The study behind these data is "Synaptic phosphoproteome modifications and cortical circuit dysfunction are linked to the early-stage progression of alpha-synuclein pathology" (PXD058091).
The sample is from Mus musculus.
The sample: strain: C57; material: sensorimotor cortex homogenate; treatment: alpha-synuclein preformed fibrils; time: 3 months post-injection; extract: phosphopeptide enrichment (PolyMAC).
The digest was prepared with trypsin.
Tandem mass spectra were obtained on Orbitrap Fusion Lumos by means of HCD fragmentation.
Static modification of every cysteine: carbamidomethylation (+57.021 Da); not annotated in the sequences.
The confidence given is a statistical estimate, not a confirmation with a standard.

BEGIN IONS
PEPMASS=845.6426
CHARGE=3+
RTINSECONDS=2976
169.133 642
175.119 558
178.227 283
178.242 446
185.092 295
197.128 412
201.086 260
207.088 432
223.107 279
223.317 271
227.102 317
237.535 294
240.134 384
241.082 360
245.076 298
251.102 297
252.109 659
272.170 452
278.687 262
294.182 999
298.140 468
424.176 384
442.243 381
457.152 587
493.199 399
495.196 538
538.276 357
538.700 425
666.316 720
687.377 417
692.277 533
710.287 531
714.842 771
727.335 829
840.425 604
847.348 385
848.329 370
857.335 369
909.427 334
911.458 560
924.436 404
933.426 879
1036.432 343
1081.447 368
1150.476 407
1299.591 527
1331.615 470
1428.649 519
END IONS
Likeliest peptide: HNQDSQHCS[+79.9663]LS[+79.9663]GDEEDELFK (confidence 0.90)
Molecular formula: C96H145N29O46P2S
Theoretical neutral mass: 2533.9094 Da
Precursor error: -1.4 ppm
Share of listed intensity explained: 24%
Cleavages seen: 6 of 19
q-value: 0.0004
Protein: FK506-binding protein 15 (Fkbp15, Q6P9Q6)
Location: 1149-1168
Protein's organism: Mus musculus
Order taken from the database: H1-N2, Q3-D4, S5-Q6, C8-D13, E14-L18, F19-K20
Fragment ions: b2 (252.109); y2 (294.182); b7^2+ (424.176); b4 (495.196); b9-98^2+ (538.700); b6-18 (692.277); b6 (710.287); b7 (847.348); y7 (909.427); y10-98 (1150.476)